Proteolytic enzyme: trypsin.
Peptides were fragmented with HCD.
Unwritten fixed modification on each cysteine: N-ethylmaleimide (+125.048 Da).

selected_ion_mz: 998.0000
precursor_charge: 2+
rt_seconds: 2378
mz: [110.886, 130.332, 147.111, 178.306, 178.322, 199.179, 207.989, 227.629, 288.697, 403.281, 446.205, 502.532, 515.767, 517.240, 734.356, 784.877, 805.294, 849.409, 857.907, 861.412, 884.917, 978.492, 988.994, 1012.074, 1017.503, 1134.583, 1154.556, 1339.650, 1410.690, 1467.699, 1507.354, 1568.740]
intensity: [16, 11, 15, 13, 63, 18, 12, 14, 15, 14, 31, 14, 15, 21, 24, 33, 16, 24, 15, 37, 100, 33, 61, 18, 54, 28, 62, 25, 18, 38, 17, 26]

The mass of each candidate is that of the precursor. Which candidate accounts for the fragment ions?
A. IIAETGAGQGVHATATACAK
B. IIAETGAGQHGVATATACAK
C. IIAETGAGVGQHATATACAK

B, peptide IIAETGAGQHGVATATACAK.

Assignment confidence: near certain
Explained peaks: 884.917 (y18^2); 1154.556 (y11); 988.994 (p-18^2); 1017.503 (y10); 1467.699 (y15); 861.412 (y8); 784.877 (y16^2); 978.492 (b10); 446.205 (y3); 1134.583 (b12); 1568.740 (y16); 1339.650 (y13); 849.409 (y17^2); 734.356 (y15^2); 517.240 (y4); 199.179 (a2); 1410.690 (y14); 147.111 (y1)